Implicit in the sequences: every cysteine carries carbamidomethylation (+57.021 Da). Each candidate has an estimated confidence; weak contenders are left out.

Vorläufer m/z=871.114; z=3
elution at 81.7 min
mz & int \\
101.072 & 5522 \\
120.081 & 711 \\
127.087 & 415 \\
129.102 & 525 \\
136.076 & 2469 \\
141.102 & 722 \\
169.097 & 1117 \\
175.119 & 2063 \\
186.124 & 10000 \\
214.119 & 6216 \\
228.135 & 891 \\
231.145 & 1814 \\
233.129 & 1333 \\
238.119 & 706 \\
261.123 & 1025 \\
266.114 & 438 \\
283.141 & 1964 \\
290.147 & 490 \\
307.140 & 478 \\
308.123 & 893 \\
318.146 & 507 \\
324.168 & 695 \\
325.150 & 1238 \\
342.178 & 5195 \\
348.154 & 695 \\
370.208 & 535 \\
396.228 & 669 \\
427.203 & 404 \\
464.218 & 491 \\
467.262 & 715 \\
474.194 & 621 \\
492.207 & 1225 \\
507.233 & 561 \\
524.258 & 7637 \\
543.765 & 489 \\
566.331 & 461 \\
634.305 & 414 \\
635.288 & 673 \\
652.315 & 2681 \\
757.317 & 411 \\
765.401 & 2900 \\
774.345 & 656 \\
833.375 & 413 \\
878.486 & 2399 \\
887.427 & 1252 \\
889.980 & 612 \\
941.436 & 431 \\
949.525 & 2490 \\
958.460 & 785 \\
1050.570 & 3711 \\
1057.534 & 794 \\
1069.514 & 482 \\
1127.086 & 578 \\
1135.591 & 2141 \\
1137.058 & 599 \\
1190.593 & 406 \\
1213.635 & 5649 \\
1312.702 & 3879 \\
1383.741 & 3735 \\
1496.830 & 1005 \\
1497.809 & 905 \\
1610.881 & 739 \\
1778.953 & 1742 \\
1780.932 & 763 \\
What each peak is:
ion	m/z
y1	175.119
y2	290.147
y3	427.203
y4	524.258
y5	652.315
y6	765.401
y7	878.486
y8	949.525
y9	1050.570
y10	1213.635
y11	1312.702
y12	1383.741
y13	1496.830
y14	1610.881
y16	1778.953
y16(2+)	889.980
y21(2+)	1135.591
b2	214.119
b3	342.178
b8	833.375
y4-NH3	507.233
y5-H2O	634.305
y5-NH3	635.288
y5-NH3(2+)	318.146
b3-H2O	324.168
b3-NH3	325.150
a2	186.124
internal PA-CO	141.102
internal PA	169.097
internal VQ	228.135
internal PY-CO	233.129
internal PY	261.123
internal PAN	283.141
internal YSG	308.123
internal PYS	348.154
internal ANLA	370.208
internal PANL	396.228
internal PANLA	467.262
internal PYSGS	492.207
internal PANLAV	566.331
imm(Q)	101.072
imm(Y)	136.076
Match: NVQPYSGSPANLAVYTALLQPHDR [99%]
Mods: none; Chemical formula: C116H179N33O36; Monoisotopic mass: 2610.3190 Da; Backbone bonds with an ion: 17 of 23

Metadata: This sample is of Homo sapiens origin. Conditions of this sample: material: liver tissue; method: LC-MS/MS, Q Exactive HF. Fragmentation by HCD.